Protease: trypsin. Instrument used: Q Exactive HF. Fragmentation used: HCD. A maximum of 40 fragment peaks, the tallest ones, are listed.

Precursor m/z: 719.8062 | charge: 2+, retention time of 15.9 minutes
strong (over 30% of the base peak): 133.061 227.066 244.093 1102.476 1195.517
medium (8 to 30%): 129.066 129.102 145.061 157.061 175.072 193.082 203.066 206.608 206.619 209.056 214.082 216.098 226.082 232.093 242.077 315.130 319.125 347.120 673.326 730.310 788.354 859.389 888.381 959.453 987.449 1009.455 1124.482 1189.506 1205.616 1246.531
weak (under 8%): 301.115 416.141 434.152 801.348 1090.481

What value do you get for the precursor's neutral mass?
Multiplying (m/z − 1.00728) by 2 gives a neutral mass of 1437.598 Da.

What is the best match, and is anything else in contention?
DQADGSRASVDSGSS
Estimated confidence: near certain, 99%

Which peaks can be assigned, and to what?
244.09	b2
1195.52	y13
1102.48	b11
227.07	b2-NH3
193.08	y2
1009.46	y11
987.45	b10
1124.48	y12
232.09	y3-H2O
1246.53	b13
175.07	y2-H2O
145.06	internal GS
959.45	a10
226.08	b2-H2O
888.38	b9
315.13	b3
216.10	a2
1189.51	b12
319.13	y4-H2O
347.12	internal DSGS
203.07	internal DS
730.31	b7
434.15	y5-H2O
801.35	b8

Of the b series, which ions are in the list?
b2, b3, b7, b8, b9, b10, b11, b12 and b13.

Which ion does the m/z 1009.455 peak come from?
Ion: y11. m/z: 1009.455. Corresponds to the last 11 residues (GSRASVDSGSS), charge 1+.

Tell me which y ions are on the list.
y2, y11, y12 and y13.